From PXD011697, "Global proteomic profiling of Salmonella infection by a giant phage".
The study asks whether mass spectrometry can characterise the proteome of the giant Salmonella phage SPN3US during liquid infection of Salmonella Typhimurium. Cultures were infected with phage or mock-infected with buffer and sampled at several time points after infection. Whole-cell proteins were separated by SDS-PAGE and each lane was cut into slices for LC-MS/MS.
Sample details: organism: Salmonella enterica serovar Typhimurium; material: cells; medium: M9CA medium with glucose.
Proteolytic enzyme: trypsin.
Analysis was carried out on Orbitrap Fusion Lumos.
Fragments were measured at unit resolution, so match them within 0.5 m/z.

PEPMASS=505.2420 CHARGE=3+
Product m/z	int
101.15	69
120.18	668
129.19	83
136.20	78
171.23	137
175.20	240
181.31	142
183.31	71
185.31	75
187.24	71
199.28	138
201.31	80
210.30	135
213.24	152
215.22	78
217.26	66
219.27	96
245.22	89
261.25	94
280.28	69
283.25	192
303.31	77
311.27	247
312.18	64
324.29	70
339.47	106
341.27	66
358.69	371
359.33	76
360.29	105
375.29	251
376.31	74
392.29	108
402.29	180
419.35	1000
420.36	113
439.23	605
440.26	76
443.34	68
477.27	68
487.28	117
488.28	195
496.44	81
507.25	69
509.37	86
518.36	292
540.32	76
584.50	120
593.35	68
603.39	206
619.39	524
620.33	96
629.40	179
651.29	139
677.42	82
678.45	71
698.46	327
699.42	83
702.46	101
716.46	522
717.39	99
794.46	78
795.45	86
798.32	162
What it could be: {"M(ox)YQPDFPTVPFR": "99%"}
Intensity explained: 56% | Cleavages seen: 8 of 11 | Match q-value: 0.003 | Measured neutral mass: 1512.704 Da | Order not shown by the fragments: M1-Y2, P4-D5, P10-F11
Assignments: imm. F = 120.18, imm. Y = 136.20, y1 = 175.20, y3^2 = 210.30, a2 = 283.25, b2 = 311.27, y6^2 = 358.69, y3-NH3 = 402.29, y3 = 419.35, y3 13C = 420.36, b3 = 439.23, b3 13C = 440.26, y4 = 518.36, y10-H2O^2 = 593.35, y5 = 619.39, y5 13C = 620.33, b5 = 651.29, y6 = 716.46, y6 13C = 717.39, b6 = 798.32